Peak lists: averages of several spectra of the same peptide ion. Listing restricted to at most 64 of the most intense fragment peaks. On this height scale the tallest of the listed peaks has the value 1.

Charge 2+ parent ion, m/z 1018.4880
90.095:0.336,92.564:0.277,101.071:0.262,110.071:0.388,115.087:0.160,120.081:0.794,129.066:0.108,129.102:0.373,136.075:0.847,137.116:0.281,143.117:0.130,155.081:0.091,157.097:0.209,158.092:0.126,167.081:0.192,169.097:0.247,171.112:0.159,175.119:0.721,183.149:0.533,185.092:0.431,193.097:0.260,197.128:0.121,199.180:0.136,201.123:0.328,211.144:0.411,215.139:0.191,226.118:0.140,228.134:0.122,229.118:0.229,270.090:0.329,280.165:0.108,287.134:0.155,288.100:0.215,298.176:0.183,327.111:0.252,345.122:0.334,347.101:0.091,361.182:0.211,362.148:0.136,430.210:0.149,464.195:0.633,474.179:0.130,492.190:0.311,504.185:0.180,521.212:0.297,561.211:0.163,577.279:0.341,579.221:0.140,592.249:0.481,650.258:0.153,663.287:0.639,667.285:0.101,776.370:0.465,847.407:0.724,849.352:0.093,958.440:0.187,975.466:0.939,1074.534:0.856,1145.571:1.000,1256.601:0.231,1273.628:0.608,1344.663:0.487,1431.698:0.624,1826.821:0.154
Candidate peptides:
1) LPSCGFSAQAVQALAAC[+57.0215]GER (0.99)
Modified residues: carbamidomethylation on C17
Matched intensity: 67%
Taxon: Escherichia coli
Order taken from the database: L1-P2, C4-F6, G18-E19
Fragment assignments:
90.095:0.336 = ?,92.564:0.277 = ?,101.071:0.262 = Q immonium,110.071:0.388 = ?,115.087:0.160 = ?,120.081:0.794 = F immonium,129.066:0.108 = ?,129.102:0.373 = ?,136.075:0.847 = ?,137.116:0.281 = ?,143.117:0.130 = int. AV-CO,155.081:0.091 = ?,157.097:0.209 = int. PS-CO,158.092:0.126 = y1-NH3,167.081:0.192 = int. PS-H2O,169.097:0.247 = ?,171.112:0.159 = int. AV,175.119:0.721 = y1,183.149:0.533 = a2,185.092:0.431 = int. PS,193.097:0.260 = ?,197.128:0.121 = ?,199.180:0.136 = ?,201.123:0.328 = ?,211.144:0.411 = b2,215.139:0.191 = ?,226.118:0.140 = ?,228.134:0.122 = int. VQ,229.118:0.229 = ?,270.090:0.329 = int. PSC-H2O,280.165:0.108 = b3-H2O,287.134:0.155 = y2-NH3,288.100:0.215 = int. PSC,298.176:0.183 = b3,327.111:0.252 = ?,345.122:0.334 = int. PSCG,347.101:0.091 = int. C[+57.0215]GE,361.182:0.211 = y3,362.148:0.136 = ?,430.210:0.149 = ?,464.195:0.633 = ?,474.179:0.130 = ?,492.190:0.311 = int. PSCGF,504.185:0.180 = y4-NH3,521.212:0.297 = y4,561.211:0.163 = ?,577.279:0.341 = ?,579.221:0.140 = int. PSCGFS,592.249:0.481 = y5,650.258:0.153 = ?,663.287:0.639 = y6,667.285:0.101 = ?,776.370:0.465 = y7,847.407:0.724 = y8,849.352:0.093 = ?,958.440:0.187 = y9-NH3,975.466:0.939 = y9,1074.534:0.856 = y10,1145.571:1.000 = y11,1256.601:0.231 = y12-NH3,1273.628:0.608 = y12,1344.663:0.487 = y13,1431.698:0.624 = y14,1826.821:0.154 = ?

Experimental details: The biological material was derived from Escherichia coli. Fragmentation used: HCD.